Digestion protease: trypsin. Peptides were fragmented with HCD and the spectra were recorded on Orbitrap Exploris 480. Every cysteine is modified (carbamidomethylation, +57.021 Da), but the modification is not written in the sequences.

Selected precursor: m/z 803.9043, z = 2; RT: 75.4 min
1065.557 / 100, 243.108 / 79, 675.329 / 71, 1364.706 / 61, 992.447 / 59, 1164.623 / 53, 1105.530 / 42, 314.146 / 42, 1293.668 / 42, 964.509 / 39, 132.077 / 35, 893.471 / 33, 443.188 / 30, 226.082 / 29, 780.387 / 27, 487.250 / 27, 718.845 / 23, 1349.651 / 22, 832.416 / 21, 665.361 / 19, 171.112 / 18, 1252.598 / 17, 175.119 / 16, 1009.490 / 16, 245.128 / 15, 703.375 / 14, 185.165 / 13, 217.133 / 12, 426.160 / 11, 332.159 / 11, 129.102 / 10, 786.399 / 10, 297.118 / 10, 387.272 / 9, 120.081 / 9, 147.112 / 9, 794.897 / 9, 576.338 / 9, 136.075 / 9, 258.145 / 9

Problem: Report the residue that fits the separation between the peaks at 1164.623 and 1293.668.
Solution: Between the peaks lies a gap of 129.045, matching glutamate (E), for which the residue mass is 129.043.

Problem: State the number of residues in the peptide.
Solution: 14 residues long.

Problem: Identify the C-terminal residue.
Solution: It is arginine (R).

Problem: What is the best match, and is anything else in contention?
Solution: NQAEVTALDYDIVR
Certainty: confident, 99%
Could also be: none

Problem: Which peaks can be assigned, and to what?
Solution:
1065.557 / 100 y9+, 243.108 / 79 b2+, 675.329 / 71 none, 1364.706 / 61 y12+, 992.447 / 59 none, 1164.623 / 53 y10+, 1105.530 / 42 none, 314.146 / 42 b3+, 1293.668 / 42 y11+, 964.509 / 39 y8+, 132.077 / 35 none, 893.471 / 33 y7+, 443.188 / 30 b4+, 226.082 / 29 b2-NH3+, 780.387 / 27 y6+, 487.250 / 27 none, 718.845 / 23 none, 1349.651 / 22 none, 832.416 / 21 none, 665.361 / 19 y5+, 171.112 / 18 none, 1252.598 / 17 none, 175.119 / 16 y1+, 1009.490 / 16 none, 245.128 / 15 none, 703.375 / 14 none, 185.165 / 13 none, 217.133 / 12 none, 426.160 / 11 b4-NH3+, 332.159 / 11 none, 129.102 / 10 none, 786.399 / 10 none, 297.118 / 10 b3-NH3+, 387.272 / 9 y3+, 120.081 / 9 none, 147.112 / 9 none, 794.897 / 9 p-H2O++, 576.338 / 9 none, 136.075 / 9 immonium Y, 258.145 / 9 none
Probably co-isolated: VASPFLCEAQESLR/2 at m/z 803.90, with b2+ 171.112, b3+ 258.145, y6+ 703.375, y7+ 832.416, y8+ 992.447, y9+ 1105.530, y10+ 1252.598, y11+ 1349.651